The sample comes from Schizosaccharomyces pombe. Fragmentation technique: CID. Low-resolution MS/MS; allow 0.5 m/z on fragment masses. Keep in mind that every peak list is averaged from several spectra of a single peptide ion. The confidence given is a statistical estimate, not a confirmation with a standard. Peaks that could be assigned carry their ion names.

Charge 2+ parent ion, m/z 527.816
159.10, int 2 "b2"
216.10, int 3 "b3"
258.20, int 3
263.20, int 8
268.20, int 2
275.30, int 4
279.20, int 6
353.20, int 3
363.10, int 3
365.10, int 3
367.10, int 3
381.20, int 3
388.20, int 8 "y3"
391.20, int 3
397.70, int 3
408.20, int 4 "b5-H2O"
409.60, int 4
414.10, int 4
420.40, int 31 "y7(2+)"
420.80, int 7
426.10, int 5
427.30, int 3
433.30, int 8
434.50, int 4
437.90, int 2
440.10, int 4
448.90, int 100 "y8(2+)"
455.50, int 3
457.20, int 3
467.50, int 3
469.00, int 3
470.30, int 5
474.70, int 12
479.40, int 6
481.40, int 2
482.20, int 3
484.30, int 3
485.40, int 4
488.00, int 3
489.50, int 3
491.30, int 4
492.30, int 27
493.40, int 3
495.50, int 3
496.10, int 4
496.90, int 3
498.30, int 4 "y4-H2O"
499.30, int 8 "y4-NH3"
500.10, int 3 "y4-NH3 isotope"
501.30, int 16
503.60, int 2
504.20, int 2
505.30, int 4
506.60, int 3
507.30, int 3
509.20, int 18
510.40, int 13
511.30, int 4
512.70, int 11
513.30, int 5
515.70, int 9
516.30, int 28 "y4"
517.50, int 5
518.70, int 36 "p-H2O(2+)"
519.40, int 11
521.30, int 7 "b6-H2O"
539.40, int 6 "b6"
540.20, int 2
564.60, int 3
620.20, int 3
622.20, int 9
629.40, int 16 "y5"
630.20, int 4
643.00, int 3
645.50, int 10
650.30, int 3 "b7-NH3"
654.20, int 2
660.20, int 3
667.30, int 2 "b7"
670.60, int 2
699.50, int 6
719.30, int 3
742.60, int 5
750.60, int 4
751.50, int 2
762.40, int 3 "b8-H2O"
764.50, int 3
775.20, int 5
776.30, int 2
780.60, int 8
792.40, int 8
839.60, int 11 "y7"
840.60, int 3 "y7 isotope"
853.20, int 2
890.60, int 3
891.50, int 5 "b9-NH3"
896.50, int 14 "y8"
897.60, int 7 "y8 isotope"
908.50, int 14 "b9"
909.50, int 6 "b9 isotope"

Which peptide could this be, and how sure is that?
SAGPLLQIQK [0.99]